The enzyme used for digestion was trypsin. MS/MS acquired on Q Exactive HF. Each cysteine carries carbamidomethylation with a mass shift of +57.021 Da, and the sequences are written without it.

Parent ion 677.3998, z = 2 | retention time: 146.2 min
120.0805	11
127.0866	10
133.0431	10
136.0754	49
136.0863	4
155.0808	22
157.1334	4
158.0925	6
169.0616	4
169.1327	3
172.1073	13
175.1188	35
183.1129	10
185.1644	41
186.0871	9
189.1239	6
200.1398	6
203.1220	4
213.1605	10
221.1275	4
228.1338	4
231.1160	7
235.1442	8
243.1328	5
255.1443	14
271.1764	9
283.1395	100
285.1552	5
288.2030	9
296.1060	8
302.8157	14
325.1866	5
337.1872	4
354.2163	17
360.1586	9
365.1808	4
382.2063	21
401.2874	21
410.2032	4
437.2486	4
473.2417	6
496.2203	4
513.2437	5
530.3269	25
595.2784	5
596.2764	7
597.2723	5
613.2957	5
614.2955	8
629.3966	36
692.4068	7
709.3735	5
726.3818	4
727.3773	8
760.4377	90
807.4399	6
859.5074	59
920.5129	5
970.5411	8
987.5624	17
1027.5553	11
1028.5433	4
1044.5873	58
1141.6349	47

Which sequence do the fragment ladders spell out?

The precursor appears at m/z 677.3998 with charge 2+; its neutral mass is 1352.785 Da.

y series (read from the C-terminus; start 19.018, water plus a proton):
y1 175.1188: +156.1010 = R
y2 288.2030: +113.0842 = L/I
y3 401.2874: +113.0844 = L/I
y4 530.3269: +129.0395 = E
y5 629.3966: +99.0697 = V
y6 760.4377: +131.0411 = M
y7 859.5074: +99.0697 = V
y8 987.5624: +128.0550 = Q
y9 1044.5873: +57.0249 = G
y10 1141.6349: +97.0476 = P
Delta (MH+ - last y): 212.16 = maybe L/I + V; order not shown

That gives (212.16 Da)PGQVMVELLR; these steps do not settle the rest. I and L are not distinguished.

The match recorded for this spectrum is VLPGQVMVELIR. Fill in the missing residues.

VL accounts for the 212.16 gap (calc. 212.152).
Its calculated mass is 1352.785 Da, and the precursor gives 1352.785.

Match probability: 0.99
Fragment assignments:
283.1395: internal-PGQ
760.4377: y6
859.5074: y7
1044.5873: y9
1141.6349: y10
185.1644: a2
629.3966: y5
175.1188: y1
530.3269: y4
155.0808: internal-PG
382.2063: internal-PGQV
401.2874: y3
987.5624: y8
1027.5553: y9-NH3
127.0866: internal-PG-CO
213.1605: b2
288.2030: y2
271.1764: y2-NH3
186.0871: internal-GQ
360.1586: internal-MVE
970.5411: y8-NH3
231.1160: internal-VM
158.0925: y1-NH3
200.1398: internal-QV-CO
473.2417: internal-MVEL
807.4399: b8-NH3
285.1552: internal-GQV
243.1328: internal-EL
203.1220: internal-VM-CO
228.1338: internal-QV